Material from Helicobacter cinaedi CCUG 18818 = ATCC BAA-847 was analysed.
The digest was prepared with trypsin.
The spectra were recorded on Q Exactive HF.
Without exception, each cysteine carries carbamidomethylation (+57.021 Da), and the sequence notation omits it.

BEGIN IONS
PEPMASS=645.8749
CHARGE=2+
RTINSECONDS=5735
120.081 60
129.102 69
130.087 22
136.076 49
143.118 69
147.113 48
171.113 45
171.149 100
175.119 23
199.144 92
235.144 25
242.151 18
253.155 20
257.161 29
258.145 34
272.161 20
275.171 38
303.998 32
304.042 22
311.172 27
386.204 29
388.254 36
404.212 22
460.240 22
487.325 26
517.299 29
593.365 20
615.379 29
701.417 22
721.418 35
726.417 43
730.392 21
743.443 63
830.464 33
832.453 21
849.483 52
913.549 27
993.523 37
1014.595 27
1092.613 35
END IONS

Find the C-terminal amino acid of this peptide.
K, that is, lysine.

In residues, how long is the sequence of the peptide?
Its length is 11 residues.

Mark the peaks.
y(1)-H2O: 129.102
y(1)-NH3: 130.087
Imm-Y: 136.076
y(1): 147.113
a(2): 171.149
b(2): 199.144
y(2)-H2O: 257.161
y(2)-NH3: 258.145
y(2): 275.171
y(3)-H2O: 386.204
y(3): 404.212
y(4): 517.299
y(6): 701.417
y(7): 830.464
y(8): 993.523

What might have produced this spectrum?
VVVYEALLEQK
Confidence: good, 90%
Alternatives: nothing close

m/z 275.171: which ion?
The peak at m/z 275.171 is the ion y(2), which here means the last 2 residues (QK), charge 1+.

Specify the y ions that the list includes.
y1, y2, y3, y4, y6, y7 and y8.

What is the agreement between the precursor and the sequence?
Referenced to the computed m/z of 645.8688, the error is +9.4 ppm.